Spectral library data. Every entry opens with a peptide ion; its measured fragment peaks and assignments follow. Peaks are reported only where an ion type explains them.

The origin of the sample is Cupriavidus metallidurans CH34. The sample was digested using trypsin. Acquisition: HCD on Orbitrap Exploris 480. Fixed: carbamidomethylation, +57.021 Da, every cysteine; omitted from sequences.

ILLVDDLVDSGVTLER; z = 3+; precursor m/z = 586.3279
158.09  50 [y1-NH3];
175.07  45 [int DS-CO];
175.12  349 [y1];
183.11  39 [int VT-H2O];
185.05  49 [int DS-H2O];
185.16  201 [int LV-CO];
187.14  42 [int TL-CO];
199.18  521 [a2];
201.12  99 [int VT];
203.07  38 [int DS];
213.16  120 [int LV];
215.10  114 [int VD];
215.14  54 [int TL];
227.18  594 [b2];
229.12  81 [int DL];
231.06  37 [int DD];
242.08  78 [int DSG-H2O];
244.13  40 [int SGV];
260.09  48 [int DSG];
287.14  67 [y2-NH3];
304.16  122 [y2];
326.24  38 [int LLV];
328.19  88 [int LVD];
330.13  147 [int VDD];
340.26  240 [b3];
344.14  166 [int DDL];
400.22  65 [y3-NH3];
415.22  80 [int LVDS];
417.25  178 [y3];
439.33  55 [b4];
441.27  44 [int LLVD];
443.21  298 [int LVDD];
500.29  40 [y4-H2O];
518.29  850 [y4];
617.36  201 [y5];
651.36  55 [b6-H2O];
669.38  337 [b6];
674.38  462 [y6];
761.41  537 [y7];
782.47  102 [b7];
858.43  176 [y8-H2O];
876.44  999 [y8];
957.49  70 [y9-H2O];
975.51  150 [y9];
1318.66  65 [y12]
Match probability: 99%